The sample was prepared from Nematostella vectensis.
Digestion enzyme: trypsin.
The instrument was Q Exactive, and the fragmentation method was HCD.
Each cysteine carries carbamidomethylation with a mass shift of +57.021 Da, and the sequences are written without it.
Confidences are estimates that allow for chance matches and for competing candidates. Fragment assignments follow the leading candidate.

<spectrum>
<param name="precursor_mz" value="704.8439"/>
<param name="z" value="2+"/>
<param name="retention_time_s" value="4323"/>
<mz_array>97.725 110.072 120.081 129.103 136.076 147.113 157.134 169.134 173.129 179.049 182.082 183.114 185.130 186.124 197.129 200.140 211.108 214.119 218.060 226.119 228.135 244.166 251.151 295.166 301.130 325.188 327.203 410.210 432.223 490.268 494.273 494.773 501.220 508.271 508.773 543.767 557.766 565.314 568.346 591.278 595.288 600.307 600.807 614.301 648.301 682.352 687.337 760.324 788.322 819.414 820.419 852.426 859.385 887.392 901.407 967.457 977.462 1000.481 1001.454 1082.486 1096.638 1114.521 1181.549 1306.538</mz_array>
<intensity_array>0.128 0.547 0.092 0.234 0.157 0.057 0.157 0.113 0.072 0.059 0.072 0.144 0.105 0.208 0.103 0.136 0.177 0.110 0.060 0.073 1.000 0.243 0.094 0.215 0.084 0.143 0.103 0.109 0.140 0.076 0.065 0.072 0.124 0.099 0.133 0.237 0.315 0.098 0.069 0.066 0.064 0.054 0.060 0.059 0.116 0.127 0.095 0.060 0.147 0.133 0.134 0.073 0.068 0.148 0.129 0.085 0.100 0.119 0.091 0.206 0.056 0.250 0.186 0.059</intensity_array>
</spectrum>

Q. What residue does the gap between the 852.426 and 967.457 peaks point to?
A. Delta = 115.031; match: aspartate (D) (residue mass 115.027).

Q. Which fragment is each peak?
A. 182.082 y1 +Y | 295.166 y2 +I | 432.223 y3 +H | 595.288 y4 +Y | 852.426 y6 +KE | 967.457 y7 +D | 1082.486 y8 +D | 1181.549 y9 +V | 591.278 y9^2 | 648.301 y10^2 +N | 228.135 b2 +IN | 327.203 b3 +V | 977.462 b8 | 1114.521 b9 +H | 557.766 b9^2 | 614.301 b10^2 +I | 211.108 b2-17 | 200.140 a2 | 186.124 internal NV-28 | 214.119 internal NV | 251.151 internal HI | 301.130 internal YH | 110.072 immonium H | 136.076 immonium Y

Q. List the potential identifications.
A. {"INVDDKEYHIY": "99%"}

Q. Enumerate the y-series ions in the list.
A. y1, y2, y3, y4, y6, y7, y8, y9 and y10.